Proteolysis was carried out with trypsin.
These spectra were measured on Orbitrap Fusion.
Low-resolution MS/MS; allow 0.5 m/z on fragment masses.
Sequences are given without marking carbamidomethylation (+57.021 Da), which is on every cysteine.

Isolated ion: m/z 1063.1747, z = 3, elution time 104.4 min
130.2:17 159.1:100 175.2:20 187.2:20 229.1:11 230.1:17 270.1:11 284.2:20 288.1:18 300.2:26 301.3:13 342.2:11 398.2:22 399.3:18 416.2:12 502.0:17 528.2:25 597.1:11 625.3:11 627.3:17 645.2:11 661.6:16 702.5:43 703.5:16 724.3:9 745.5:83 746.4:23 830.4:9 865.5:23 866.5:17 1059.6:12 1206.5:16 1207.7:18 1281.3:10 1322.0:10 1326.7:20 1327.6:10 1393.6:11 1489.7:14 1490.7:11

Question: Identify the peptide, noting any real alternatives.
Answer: ADIVEVMHTSQDWWPADFGHYGPLFIR (99%)

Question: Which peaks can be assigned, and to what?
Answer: 175.2 [y1]; 288.1 [y2]; 645.2 [y5]; 702.5 [y6]; 865.5 [y7]; 502.0 [y8^2+]; 1059.6 [y9]; 1206.5 [y10]; 661.6 [y11^2+]; 1489.7 [y13]; 745.5 [y13^2+]; 1281.3 [y21^2+]; 187.2 [b2]; 300.2 [b3]; 528.2 [b5]; 627.3 [b6]; 1326.7 [b12]; 270.1 [y2-H2O]; 159.1 [imm. W]; 703.5 [y6 isotope]; 1327.6 [b12 isotope]; 1490.7 [y13 isotope]

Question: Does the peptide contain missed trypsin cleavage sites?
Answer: There are none.